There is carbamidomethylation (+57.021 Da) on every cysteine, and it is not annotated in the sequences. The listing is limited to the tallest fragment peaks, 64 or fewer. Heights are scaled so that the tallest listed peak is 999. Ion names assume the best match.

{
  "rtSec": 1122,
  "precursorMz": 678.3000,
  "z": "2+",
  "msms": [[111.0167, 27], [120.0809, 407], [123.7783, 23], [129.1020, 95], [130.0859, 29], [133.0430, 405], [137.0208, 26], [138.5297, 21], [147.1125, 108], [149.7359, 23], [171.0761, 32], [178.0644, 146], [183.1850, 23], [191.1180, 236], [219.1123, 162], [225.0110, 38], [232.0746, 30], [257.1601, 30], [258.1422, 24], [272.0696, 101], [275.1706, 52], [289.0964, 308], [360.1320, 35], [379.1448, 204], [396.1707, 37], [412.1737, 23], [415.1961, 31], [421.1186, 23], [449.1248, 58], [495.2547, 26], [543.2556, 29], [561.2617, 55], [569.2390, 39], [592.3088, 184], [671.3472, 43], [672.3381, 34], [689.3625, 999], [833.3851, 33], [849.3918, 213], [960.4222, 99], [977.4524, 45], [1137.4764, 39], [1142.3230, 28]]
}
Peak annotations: 147.11 y1 +K, 275.17 y2 +Q, 495.25 y4 +GY, 592.31 y5 +P, 689.36 y6 +P, 849.39 y7 +C, 977.45 y8 +Q, 1137.48 y9 +C, 569.24 y9^2, 219.11 b2 +FA, 379.14 b3 +C, 129.10 y1-H2O, 130.09 y1-NH3, 257.16 y2-H2O, 258.14 y2-NH3, 672.34 y6-NH3, 960.42 y8-NH3, 191.12 a2, 232.07 int(AC), 289.10 int(CQ), 360.13 int(ACQ), 415.20 int(PPGY), 449.12 int(CQC), 543.26 int(PPGYQ), 120.08 immonium F, 133.04 immonium C(cam)
Best candidate: FACQCPPGYQK 99%
Molecular formula: C59H86N16O17S2 | Monoisotopic mass: 1354.5798 Da | Mass error: +4.1 ppm | Bonds covered: 8 of 10 | Organism: Homo sapiens | Precursor neutral mass: 1354.585 Da

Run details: Organism(s): Homo sapiens. The sample: material: urine; clinical group: healthy; extract: protein fraction (ultrafiltration retentate, digested); fraction: fraction 3-5; method: LC-MS/MS, Q Exactive. Fragmentation technique: HCD.